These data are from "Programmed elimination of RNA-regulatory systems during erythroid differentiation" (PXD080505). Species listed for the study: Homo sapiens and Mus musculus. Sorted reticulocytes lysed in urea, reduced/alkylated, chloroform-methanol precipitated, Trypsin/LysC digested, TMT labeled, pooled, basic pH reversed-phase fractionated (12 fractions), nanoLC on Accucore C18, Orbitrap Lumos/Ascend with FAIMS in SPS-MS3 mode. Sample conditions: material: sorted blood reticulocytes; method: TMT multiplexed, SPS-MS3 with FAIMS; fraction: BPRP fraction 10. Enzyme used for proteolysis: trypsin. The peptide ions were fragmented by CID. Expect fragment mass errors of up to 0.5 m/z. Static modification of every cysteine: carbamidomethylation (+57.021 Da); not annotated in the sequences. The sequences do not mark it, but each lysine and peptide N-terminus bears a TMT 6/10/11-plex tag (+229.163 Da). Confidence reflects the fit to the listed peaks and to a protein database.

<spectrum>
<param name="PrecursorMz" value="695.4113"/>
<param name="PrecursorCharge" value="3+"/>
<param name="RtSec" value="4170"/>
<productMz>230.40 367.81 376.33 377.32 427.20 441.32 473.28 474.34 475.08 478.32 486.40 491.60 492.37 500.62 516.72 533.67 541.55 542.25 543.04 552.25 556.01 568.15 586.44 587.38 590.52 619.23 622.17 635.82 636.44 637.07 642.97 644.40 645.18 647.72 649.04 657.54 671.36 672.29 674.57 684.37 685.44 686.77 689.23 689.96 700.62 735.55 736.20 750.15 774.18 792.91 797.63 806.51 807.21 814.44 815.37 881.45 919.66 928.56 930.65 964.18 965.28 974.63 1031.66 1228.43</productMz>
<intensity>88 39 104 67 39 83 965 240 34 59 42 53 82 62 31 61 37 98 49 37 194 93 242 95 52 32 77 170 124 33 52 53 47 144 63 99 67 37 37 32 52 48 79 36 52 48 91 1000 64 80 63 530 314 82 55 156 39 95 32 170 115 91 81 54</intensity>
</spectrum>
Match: KFFTQCDILPK 99%
Elemental formula: C89[13C]12H161N18[15N]3O23S
Precursor error: +0.6 ppm
Explained intensity: 53%
Backbone bonds with an ion: 7 of 10
Neutral mass: 2083.212 Da
Stretches of unproven order: K1-F2, T4-Q5, D7-I8
Fragment annotation: b2^2 367.81 | y1 376.33 | b3^2 441.32 | y2 473.28 | y2+i 474.34 | b5^2 556.01 | y3 586.44 | b6^2 635.82 | b8^2 750.15 | b9^2 806.51 | y5 814.44 | y5+i 815.37 | b3 881.45 | y6 974.63